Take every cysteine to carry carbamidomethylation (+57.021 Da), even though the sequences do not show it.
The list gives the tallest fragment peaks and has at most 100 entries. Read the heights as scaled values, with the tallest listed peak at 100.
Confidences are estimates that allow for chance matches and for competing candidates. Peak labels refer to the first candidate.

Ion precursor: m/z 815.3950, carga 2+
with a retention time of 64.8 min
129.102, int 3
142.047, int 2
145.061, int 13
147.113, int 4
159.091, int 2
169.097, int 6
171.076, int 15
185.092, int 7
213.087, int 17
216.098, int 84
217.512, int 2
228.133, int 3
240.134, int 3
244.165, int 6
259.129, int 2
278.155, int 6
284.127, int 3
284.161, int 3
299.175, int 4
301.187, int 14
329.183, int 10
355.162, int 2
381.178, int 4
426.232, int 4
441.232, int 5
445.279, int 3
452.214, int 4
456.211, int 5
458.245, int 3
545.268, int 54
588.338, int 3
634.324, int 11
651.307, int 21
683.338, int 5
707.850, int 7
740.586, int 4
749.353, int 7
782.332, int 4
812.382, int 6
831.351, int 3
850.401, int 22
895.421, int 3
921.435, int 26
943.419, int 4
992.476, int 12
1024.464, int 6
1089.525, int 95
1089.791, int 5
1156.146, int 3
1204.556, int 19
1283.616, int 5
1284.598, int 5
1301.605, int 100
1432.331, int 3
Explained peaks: 147.113 [y1] | 278.155 [y2] | 634.324 [y5] | 749.353 [y6] | 850.401 [y7] | 921.435 [y8] | 992.476 [y9] | 1089.525 [y10] | 545.268 [y10^2] | 1204.556 [y11] | 1301.605 [y12] | 651.307 [y12^2] | 707.850 [y13^2] | 145.061 [b2] | 216.098 [b3] | 329.183 [b4] | 426.232 [b5] | 129.102 [y1-18] | 452.214 [y8-18^2] | 301.187 [a4] | 169.097 [internal-PA] | 185.092 [internal-PD-28] | 213.087 [internal-PD] | 228.133 [internal-NL] | 240.134 [internal-PAA] | 284.127 [internal-DPA] | 355.162 [internal-DPAA] | 381.178 [internal-PDPA] | 456.211 [internal-PAATD]
Candidate sequences:
* SGALPDPAATDNLEMK (prob. 99%)
Modifications: none
Formula: C68H112N18O26S
Monoisotopic mass: 1628.7716 Da
Mass error: +2.4 ppm
Matched intensity: 84%
Bonds covered: 12 of 15
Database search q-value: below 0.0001
Stretches of unproven order: S1-G2, N12-E14

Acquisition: Organism of origin: Toxoplasma gondii ME49. The sample: strain: ME49; extract: in-gel tryptic digest. enzyme=trypsin. MS/MS acquired on Orbitrap Eclipse.